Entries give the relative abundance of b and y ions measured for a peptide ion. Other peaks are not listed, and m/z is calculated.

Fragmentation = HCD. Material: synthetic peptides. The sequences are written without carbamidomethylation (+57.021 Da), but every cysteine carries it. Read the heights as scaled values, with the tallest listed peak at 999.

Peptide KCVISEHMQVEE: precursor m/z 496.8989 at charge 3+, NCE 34
(148.060, 999) y1
(277.103, 30) y2
(289.133, 50) b2
(388.201, 60) b3
(427.713, 430) b7^2
(493.233, 230) b8^2
(501.285, 30) b4
(557.263, 659) b9^2
(606.797, 110) b10^2
(671.318, 30) b11^2
(717.360, 60) b6
(854.419, 60) b7
(985.459, 80) b8

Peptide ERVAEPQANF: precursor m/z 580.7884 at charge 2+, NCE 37
(166.086, 110) y1
(280.129, 90) y2
(286.151, 60) b2
(341.680, 40) b6^2
(385.219, 30) b3
(405.709, 50) b7^2
(441.227, 40) b8^2
(456.257, 140) b4
(576.278, 30) y5
(585.299, 999) b5
(682.352, 80) b6
(810.410, 300) b7
(881.448, 130) b8
(995.490, 60) b9

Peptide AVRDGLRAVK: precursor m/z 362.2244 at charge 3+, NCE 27
(147.113, 266) y1
(171.113, 27) b2
(317.218, 27) y3
(322.216, 386) y6^2
(327.214, 40) b3
(379.730, 27) y7^2
(384.727, 413) b7^2
(420.246, 706) b8^2
(442.241, 320) b4
(457.780, 53) y8^2
(469.780, 999) b9^2
(473.319, 27) y4
(507.314, 93) y9^2
(612.346, 27) b6
(643.425, 13) y6

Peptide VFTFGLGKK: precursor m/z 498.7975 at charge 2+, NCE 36
(147.113, 110) y1
(247.144, 300) b2
(275.208, 110) y2
(332.229, 290) y3
(348.192, 60) b3
(375.729, 20) y7^2
(445.313, 100) y4
(449.263, 60) y8^2
(502.335, 470) y5
(649.403, 410) y6
(750.451, 999) y7
(897.519, 320) y8

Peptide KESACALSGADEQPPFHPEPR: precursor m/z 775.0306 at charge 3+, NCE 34
(175.119, 330) y1
(258.145, 60) b2
(272.172, 819) y2
(318.167, 110) y5^2
(416.214, 50) b4
(424.203, 20) b8^2
(440.227, 220) y7^2
(488.754, 679) y8^2
(498.267, 729) y4
(545.745, 30) b11^2
(576.245, 70) b5
(610.267, 30) b12^2
(635.326, 240) y5
(647.282, 150) b6
(760.366, 230) b7
(782.394, 100) y6
(847.398, 100) b8
(879.447, 559) y7
(904.419, 60) b9
(975.456, 70) b10
(976.500, 999) y8
(1090.483, 190) b11
(1104.558, 40) y9
(1219.526, 80) b12
(1233.601, 30) y10
(1347.584, 50) b13
(1348.628, 40) y11

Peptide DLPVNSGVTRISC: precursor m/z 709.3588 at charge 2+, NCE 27
(179.048, 50) y1
(229.118, 40) b2
(266.081, 70) y2
(326.171, 60) b3
(379.165, 10) y3
(425.239, 20) b4
(535.266, 20) y4
(595.303, 999) y11^2
(626.314, 10) b6
(636.313, 60) y5
(735.382, 20) y6
(792.403, 70) y7
(879.435, 70) y8
(993.478, 150) y9
(1039.553, 10) b10
(1092.547, 30) y10
(1152.637, 20) b11
(1189.599, 60) y11
(1239.669, 10) b12

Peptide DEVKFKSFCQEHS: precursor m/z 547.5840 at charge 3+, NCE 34
(106.050, 180) y1
(243.109, 320) y2
(245.077, 999) b2
(330.624, 30) y5^2
(344.145, 70) b3
(372.151, 70) y3
(404.158, 20) y6^2
(417.721, 20) b7^2
(472.240, 30) b4
(500.210, 60) y4
(511.722, 90) y8^2
(585.256, 130) y9^2
(619.309, 60) b5
(649.303, 140) y10^2
(660.241, 150) y5
(698.838, 60) y11^2
(747.404, 20) b6
(807.309, 60) y6
(834.436, 20) b7
(894.341, 120) y7
(1022.436, 40) y8

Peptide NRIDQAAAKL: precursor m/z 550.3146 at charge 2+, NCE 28
(132.102, 10) y1
(260.197, 240) y2
(271.151, 10) b2
(314.164, 10) b5^2
(331.234, 90) y3
(349.683, 70) b6^2
(385.201, 70) b7^2
(402.271, 30) y4
(420.720, 20) b8^2
(473.308, 10) y5
(484.767, 40) b9^2
(499.262, 140) b4
(601.367, 50) y6
(627.321, 60) b5
(698.358, 160) b6
(769.395, 440) b7
(829.478, 10) y8
(840.432, 999) b8
(968.527, 30) b9

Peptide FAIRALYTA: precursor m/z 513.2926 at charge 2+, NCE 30
(191.103, 599) y2
(219.113, 160) b2
(332.197, 40) b3
(336.713, 60) b6^2
(354.166, 50) y3
(404.240, 150) y7^2
(418.245, 20) b7^2
(468.769, 80) b8^2
(488.298, 80) b4
(559.335, 90) b5
(672.419, 639) b6
(694.388, 80) y6
(807.472, 490) y7
(835.482, 999) b7
(878.509, 110) y8
(936.530, 120) b8

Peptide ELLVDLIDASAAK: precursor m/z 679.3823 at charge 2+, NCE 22
(147.113, 30) y1
(218.150, 30) y2
(243.134, 410) b2
(289.187, 40) y3
(356.218, 360) b3
(376.219, 60) y4
(447.256, 60) y5
(455.286, 160) b4
(501.777, 40) y10^2
(558.319, 170) y11^2
(562.283, 300) y6
(570.313, 70) b5
(614.861, 20) y12^2
(675.367, 380) y7
(683.397, 90) b6
(788.451, 230) y8
(796.482, 40) b7
(903.478, 999) y9
(982.546, 10) b9
(1002.547, 539) y10
(1115.631, 280) y11

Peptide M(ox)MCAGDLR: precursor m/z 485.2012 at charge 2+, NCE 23
(175.119, 70) y1
(279.083, 340) b2
(288.203, 669) y2
(346.163, 80) y6^2
(403.230, 50) y3
(411.683, 20) y7^2
(439.114, 230) b3
(460.251, 260) y4
(510.151, 80) b4
(531.289, 519) y5
(567.172, 10) b5
(682.199, 200) b6
(691.319, 999) y6
(822.360, 150) y7

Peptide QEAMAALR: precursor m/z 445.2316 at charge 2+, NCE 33
(175.119, 390) y1
(258.108, 80) b2
(281.163, 40) y5^2
(288.203, 160) y2
(329.146, 50) b3
(359.240, 350) y3
(430.277, 999) y4
(561.318, 450) y5
(632.355, 879) y6
(761.397, 120) y7

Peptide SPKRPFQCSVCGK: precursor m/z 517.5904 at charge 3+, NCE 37
(147.113, 853) y1
(157.097, 546) b3^2
(185.092, 320) b2
(204.134, 466) y2
(313.187, 107) b3
(364.165, 732) y3
(463.233, 226) y4
(501.253, 160) b8^2
(544.769, 160) b9^2
(550.265, 360) y5
(594.303, 133) b10^2
(619.792, 440) y10^2
(683.840, 999) y11^2
(710.296, 373) y6
(732.366, 293) y12^2
(1082.476, 147) y9

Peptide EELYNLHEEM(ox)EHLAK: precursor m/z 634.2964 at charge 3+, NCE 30
(147.113, 139) y1
(218.150, 153) y2
(259.092, 291) b2
(331.234, 97) y3
(372.177, 14) b3
(468.293, 83) y4
(570.261, 472) y9^2
(579.259, 14) b9^2
(597.336, 28) y5
(626.803, 278) y10^2
(683.825, 763) y11^2
(744.371, 69) y6
(765.356, 999) y12^2
(821.898, 513) y13^2
(873.413, 69) y7
(886.420, 55) y14^2
(899.426, 14) b7
(1002.456, 180) y8
(1139.515, 125) y9